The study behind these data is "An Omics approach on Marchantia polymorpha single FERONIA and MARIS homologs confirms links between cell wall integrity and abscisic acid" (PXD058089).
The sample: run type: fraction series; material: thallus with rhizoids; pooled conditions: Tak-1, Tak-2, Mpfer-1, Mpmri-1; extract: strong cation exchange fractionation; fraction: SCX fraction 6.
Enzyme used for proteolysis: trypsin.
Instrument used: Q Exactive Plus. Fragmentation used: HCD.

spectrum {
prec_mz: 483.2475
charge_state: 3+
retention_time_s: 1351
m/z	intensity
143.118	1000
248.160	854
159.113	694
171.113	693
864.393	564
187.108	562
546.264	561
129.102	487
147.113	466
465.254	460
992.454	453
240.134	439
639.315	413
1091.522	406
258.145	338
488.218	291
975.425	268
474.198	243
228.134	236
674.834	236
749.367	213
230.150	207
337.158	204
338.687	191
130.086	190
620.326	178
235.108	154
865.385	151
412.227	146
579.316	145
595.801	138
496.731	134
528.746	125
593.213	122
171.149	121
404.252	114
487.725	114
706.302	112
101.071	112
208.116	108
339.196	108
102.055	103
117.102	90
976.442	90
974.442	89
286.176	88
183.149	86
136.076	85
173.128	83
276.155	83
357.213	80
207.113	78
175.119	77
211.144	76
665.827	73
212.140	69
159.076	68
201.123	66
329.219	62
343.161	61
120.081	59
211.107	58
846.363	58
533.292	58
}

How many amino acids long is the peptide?
Length: 13 residues.

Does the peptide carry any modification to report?
Nope.

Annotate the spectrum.
- y1 +K, 147.11
- y2 +E, 276.16
- y3 +K, 404.25
- y4 +E, 533.29
- y5 +S, 620.33
- y6 +E, 749.37
- y7 +D, 864.39
- y8 +Q, 992.45
- y8 2+, 496.73
- y9 +V, 1091.52
- y9 2+, 546.26
- y10 2+ +V, 595.80
- y11 2+ +S, 639.32
- y12 2+ +A, 674.83
- b2 +VA, 171.11
- b3 +S, 258.15
- b4 +V, 357.21
- y1-H2O, 129.10
- y1-NH3, 130.09
- y8-H2O, 974.44
- y8-NH3, 975.43
- y8-H2O 2+, 487.73
- y8-NH3 2+, 488.22
- y12-H2O 2+, 665.83
- b3-H2O, 240.13
- a2, 143.12
- a3, 230.15
- a4, 329.22
- internal-AS, 159.08
- internal-SV-CO, 159.11
- internal-SV, 187.11
- internal-VQ, 228.13
- internal-SVV, 286.18
- internal-VQD, 343.16
- immonium Q, 101.07
- immonium E, 102.06

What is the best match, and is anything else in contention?
VASVVQDESEKEK - almost certain

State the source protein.
ACT domain-containing protein (AXG93_3891s1150, A0A176WNZ3), residues 81 to 93 (not unique: other genes encoding it, 1).

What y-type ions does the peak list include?
y1, y2, y3, y4, y5, y6, y7, y8, y9, y10, y11 and y12.

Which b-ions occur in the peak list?
b2, b3 and b4.

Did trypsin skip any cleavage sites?
No cut occurred after K11, so the count is 1.